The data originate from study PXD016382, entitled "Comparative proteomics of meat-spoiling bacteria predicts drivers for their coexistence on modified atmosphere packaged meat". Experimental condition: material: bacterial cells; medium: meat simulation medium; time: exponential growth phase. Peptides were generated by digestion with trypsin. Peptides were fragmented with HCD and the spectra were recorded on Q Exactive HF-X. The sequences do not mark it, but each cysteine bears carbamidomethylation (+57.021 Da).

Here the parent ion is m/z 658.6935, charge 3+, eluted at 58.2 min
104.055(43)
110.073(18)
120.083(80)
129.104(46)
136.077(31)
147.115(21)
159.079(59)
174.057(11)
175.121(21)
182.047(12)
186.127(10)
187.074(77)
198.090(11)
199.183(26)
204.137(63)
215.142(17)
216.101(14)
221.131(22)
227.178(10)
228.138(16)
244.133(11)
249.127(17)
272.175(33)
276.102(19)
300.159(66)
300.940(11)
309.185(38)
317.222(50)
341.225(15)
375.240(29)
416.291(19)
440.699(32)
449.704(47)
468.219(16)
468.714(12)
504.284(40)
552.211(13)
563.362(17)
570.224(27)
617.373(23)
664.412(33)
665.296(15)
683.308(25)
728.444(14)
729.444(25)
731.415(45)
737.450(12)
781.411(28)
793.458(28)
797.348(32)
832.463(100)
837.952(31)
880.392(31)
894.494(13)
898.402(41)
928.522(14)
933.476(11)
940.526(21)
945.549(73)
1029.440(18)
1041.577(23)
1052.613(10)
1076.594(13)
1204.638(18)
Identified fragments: 147.12 (y1+) | 204.14 (y2+) | 317.22 (y3+) | 416.29 (y4+) | 563.36 (y5+) | 664.41 (y6+) | 793.46 (y7+) | 940.53 (y8+) | 1041.58 (y9+) | 1204.64 (y10+) | 781.41 (y13++) | 837.95 (y14++) | 894.49 (y15++) | 187.07 (b2+) | 300.16 (b3+) | 933.48 (b8+) | 129.10 (y1-H2O+) | 186.13 (y2-H2O+) | 159.08 (a2+) | 341.23 (int(LLN)) | 120.08 (Imm-F) | 136.08 (Imm-Y)
Leading candidate: DALLNDKYTFETFVIGK
Confidence: fairly high, 90%
Modified residues: none; Elemental formula: C92H140N20O28; Theoretical neutral mass: 1973.0146 Da; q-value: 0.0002; From protein: Chromosomal replication initiator protein DnaA (dnaA, A0AAW9K941); Taxon: Carnobacterium maltaromaticum
Likely also present: HSEESINTMLTNLESLR, charge 3, m/z 658.67; its peaks: 175.12 (y1+) | 375.24 (y3+) | 504.28 (y4+) | 570.22 (b5+) | 617.37 (y5+) | 683.31 (b6+) | 731.42 (y6+) | 797.35 (b7+) | 832.46 (y7+) | 898.40 (b8+) | 945.55 (y8+) | 1029.44 (b9+) | 1076.59 (y9+)